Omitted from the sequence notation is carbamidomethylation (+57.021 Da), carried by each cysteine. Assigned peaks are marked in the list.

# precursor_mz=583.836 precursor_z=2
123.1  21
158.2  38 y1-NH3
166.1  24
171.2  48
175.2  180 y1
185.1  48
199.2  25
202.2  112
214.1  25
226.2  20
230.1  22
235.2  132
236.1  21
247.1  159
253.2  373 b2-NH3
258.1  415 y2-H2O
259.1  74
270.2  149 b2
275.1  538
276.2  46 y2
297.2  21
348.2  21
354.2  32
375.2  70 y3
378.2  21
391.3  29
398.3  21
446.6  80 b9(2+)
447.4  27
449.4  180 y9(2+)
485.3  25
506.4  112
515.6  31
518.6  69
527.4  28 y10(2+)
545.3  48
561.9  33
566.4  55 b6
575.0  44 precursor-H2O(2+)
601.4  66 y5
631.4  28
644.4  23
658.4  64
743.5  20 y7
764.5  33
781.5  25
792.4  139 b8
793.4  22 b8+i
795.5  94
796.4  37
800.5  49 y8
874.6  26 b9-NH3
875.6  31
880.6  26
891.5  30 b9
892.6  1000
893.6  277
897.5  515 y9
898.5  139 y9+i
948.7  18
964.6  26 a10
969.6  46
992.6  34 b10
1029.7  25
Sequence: IRPGAAPEVTR (99%)
Modified residues: none
Calculated monoisotopic mass: 1165.6568 Da
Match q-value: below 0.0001
Protein: asparagine synthase (glutamine-hydrolyzing) (asnB, A0R058)
Location: 235-245
Observed mass: 1165.657 Da
Order taken from the database: P7-E8

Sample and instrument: The sample derives from Mycolicibacterium smegmatis. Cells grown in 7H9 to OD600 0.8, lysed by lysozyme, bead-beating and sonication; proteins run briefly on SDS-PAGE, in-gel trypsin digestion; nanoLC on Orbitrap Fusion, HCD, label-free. Recorded for this sample: material: whole cells; medium: Middlebrook 7H9; time: mid-exponential phase (OD600 0.8); genotype: wild type. Enzymatic digestion was performed using trypsin. Tandem mass spectra were obtained on Orbitrap Fusion. Low-resolution MS/MS; allow 0.5 m/z on fragment masses.